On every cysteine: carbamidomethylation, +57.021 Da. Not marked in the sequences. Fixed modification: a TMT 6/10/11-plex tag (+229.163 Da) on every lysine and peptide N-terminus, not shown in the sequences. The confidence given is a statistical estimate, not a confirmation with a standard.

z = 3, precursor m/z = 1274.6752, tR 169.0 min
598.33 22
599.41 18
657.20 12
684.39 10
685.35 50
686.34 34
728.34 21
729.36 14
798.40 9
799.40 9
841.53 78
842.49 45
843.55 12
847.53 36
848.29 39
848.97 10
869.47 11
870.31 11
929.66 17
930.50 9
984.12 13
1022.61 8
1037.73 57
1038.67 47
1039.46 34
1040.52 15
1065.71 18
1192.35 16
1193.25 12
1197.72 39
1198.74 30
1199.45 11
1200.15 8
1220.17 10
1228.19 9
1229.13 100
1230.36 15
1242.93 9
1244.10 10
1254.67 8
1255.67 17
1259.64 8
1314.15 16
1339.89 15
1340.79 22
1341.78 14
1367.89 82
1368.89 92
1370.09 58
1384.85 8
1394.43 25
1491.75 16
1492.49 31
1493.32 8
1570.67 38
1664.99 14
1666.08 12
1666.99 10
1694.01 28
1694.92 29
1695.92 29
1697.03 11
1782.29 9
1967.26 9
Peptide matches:
1) TSPAAALPTSQIPSLDWYPGSLAACPAALSPLVNR [0.90]
Modifications: only the fixed ones; Intensity explained: 43%; Bond coverage: 12 of 34; Species: Paratrimastix pyriformis; Neutral mass: 3821.004 Da; Residues whose order the peaks leave open: T1-A6, P8-Q11, P13-L15, D16-Y18, P19-A24, P26-A27, P31-R35
Peak identities: 598.33 y5 | 685.35 y6 | 728.34 b6 | 798.40 y7 | 841.53 b7 | 842.49 b7 13C | 847.53 y17^2 | 869.47 y8 | 1037.73 y10 | 1038.67 y10 13C | 1197.72 y11 | 1198.74 y11 13C | 1228.19 y23^2 | 1254.67 b11 | 1339.89 y13 or y25-H2O^2 | 1367.89 b12 | 1491.75 y28^2 | 1664.99 b15 | 1666.08 b15 13C | 1694.01 y17 | 1694.92 y17 13C

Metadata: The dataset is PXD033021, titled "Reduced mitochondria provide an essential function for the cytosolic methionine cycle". The sample was prepared from Paratrimastix pyriformis. Recorded for this sample: material: cells; tmt channels: differential centrifugation subcellular fractions (LOPIT). The peptides result from digestion with trypsin. Acquisition details: instrument Orbitrap Fusion, fragmentation CID. Expect fragment mass errors of up to 0.5 m/z.